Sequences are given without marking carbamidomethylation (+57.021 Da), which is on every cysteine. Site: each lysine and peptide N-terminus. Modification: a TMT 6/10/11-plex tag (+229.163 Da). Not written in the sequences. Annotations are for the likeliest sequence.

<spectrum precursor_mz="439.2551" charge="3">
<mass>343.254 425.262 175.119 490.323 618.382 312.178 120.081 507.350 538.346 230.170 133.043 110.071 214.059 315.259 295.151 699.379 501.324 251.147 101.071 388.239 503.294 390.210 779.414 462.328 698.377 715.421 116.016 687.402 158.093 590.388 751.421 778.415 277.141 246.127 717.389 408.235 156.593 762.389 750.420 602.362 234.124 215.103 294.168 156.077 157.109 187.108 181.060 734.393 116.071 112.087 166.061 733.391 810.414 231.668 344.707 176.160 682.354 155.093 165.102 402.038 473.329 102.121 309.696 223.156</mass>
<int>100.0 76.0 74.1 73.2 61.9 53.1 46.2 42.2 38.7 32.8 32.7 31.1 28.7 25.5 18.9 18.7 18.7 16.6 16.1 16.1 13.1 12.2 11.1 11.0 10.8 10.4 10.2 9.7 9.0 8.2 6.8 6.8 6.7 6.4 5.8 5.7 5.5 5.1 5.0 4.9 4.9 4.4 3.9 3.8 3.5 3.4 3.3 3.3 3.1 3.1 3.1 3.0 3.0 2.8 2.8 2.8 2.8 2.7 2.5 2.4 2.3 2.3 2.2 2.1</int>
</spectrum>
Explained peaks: {"175.12": "y1", "312.18": "y2", "156.59": "y2++", "425.26": "y3", "538.35": "y4", "698.38": "y5", "343.25": "b1", "490.32": "b2", "618.38": "b3", "778.42": "b4", "157.11": "y1-H2O", "158.09": "y1-NH3", "294.17": "y2-H2O", "295.15": "y2-NH3", "408.24": "y3-NH3", "315.26": "a1", "462.33": "a2", "590.39": "a3", "750.42": "a4", "101.07": "immonium Q", "110.07": "immonium H", "112.09": "immonium R-NH3", "120.08": "immonium F", "133.04": "immonium C(cam)", "230.17": "whole tag"}
Top candidate: LFQCLLHR (near certain)
Calculated monoisotopic mass: 1314.7434 Da; Precursor mass error: +0.1 ppm; Matched intensity: 71%; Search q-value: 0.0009; Protein's organism: Homo sapiens; Observed mass: 1314.743 Da; Order not shown by the fragments: none

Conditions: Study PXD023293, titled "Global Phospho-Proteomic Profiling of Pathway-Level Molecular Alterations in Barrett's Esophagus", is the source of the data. Sample source (organism): Homo sapiens. The sample: material: esophageal biopsy; multiplexed: Barrett's esophagus, paired adjacent normal and non-Barrett's control biopsies. The digest was prepared with trypsin. Analysis was carried out on Q Exactive HF-X. Where isotope peaks gave a fragment's charge, it was converted to its singly charged m/z.